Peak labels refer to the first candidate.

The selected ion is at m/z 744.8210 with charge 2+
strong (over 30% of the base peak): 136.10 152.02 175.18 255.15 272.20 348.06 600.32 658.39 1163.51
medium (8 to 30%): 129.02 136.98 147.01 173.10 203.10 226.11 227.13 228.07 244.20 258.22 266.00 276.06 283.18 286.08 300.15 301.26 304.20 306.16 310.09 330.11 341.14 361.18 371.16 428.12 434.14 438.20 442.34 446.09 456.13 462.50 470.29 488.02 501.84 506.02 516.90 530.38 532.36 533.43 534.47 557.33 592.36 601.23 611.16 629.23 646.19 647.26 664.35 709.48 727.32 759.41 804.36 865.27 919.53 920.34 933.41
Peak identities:
y1+ +R	175.18
y5+	532.36
b2+ +VQ	228.07
y2-NH3+	272.20
y7-H3PO4+	658.39
y8-H3PO4+	759.41
y10-H3PO4+	933.41
y12-H3PO4+	1163.51
a3+	301.26
Best candidate: VQTESSTGS(+79.97)VGSNR 65%; else VQTESSTGSVGS(+79.97)NR 20%
These differ only in where the modification sits.
Measured neutral mass: 1487.627 Da

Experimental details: The sample is from Mus musculus. Instrument for these spectra: Orbitrap Fusion Lumos. Low-resolution MS/MS; allow 0.5 m/z on fragment masses.